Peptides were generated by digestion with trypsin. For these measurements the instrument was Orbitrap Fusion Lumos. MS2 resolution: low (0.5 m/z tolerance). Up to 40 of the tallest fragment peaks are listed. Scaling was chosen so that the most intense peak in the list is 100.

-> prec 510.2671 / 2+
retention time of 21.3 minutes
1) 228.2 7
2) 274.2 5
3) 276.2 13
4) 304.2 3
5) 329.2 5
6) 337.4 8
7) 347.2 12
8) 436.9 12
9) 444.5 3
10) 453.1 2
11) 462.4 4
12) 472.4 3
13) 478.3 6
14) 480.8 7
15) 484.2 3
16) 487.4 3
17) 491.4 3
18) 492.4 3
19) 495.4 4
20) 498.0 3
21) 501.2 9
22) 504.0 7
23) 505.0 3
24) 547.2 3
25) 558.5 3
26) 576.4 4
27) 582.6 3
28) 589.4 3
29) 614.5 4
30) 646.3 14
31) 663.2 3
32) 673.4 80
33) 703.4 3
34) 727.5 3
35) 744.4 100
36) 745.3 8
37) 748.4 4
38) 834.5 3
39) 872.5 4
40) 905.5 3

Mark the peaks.
* 576.4 = y(5)
* 673.4 = y(6) +P
* 337.4 = y(6)(2+)
* 744.4 = y(7) +A
* 872.5 = y(8) +K
* 436.9 = y(8)(2+)
* 276.2 = b(2) +FK
* 347.2 = b(3) +A
* 228.2 = y(2)-H2O
* 727.5 = y(7)-NH3
* 329.2 = b(3)-H2O
* 501.2 = parent-H2O(2+)
* 745.3 = y(7) isotope

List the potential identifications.
FKAPNESAR
How sure: 99%

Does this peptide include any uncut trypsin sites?
After K2; 1 in total.